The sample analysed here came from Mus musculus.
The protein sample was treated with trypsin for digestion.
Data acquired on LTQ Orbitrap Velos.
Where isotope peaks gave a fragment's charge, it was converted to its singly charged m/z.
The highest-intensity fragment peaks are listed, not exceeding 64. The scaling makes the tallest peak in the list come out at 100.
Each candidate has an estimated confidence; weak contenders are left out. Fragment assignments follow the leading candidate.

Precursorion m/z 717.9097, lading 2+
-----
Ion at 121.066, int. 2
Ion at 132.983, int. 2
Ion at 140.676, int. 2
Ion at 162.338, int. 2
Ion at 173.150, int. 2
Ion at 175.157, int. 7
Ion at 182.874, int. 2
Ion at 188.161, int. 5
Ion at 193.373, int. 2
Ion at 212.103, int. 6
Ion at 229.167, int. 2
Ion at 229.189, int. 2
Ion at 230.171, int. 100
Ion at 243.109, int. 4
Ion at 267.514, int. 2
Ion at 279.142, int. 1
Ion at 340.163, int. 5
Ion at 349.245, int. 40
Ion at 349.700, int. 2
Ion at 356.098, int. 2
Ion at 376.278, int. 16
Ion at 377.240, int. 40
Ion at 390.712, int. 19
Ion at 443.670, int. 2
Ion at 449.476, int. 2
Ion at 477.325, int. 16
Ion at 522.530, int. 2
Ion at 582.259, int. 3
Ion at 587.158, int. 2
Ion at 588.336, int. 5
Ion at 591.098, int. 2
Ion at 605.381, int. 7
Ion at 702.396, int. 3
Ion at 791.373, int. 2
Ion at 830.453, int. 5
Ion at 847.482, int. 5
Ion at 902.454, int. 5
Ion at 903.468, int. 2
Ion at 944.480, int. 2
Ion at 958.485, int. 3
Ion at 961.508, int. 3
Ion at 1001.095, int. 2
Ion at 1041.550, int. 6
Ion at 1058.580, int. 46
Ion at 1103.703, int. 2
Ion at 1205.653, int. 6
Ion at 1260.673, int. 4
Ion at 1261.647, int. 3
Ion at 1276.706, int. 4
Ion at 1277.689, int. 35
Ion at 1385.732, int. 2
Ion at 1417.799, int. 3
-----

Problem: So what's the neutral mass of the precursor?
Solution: The calculation (m/z − 1.00728) × 2 returns 1433.805 Da.

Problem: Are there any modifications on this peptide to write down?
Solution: Yes, this peptide carries a TMT 6/10/11-plex tag on the N-terminus and a TMT 6/10/11-plex tag on K8.

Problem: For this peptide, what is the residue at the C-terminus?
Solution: Residue: lysine (K).

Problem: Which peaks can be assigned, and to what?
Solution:
* 376.278 = y1
* 477.325 = y2
* 605.381 = y3
* 847.482 = y5
* 1058.580 = y7
* 377.240 = b1
* 588.336 = b3
* 958.485 = b6
* 702.396 = y4-NH3
* 830.453 = y5-NH3
* 1041.550 = b7-H2O
* 349.245 = a1
* 212.103 = int(PN)
* 243.109 = int(NQ)
* 340.163 = int(PNQ)
* 230.171 = whole tag

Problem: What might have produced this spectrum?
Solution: (tmt)-FPNQNQTK(tmt)
Estimated confidence: near certain, 99%

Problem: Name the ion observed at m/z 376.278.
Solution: At m/z 376.278: y1, corresponding to the last residue (K), charge 1+.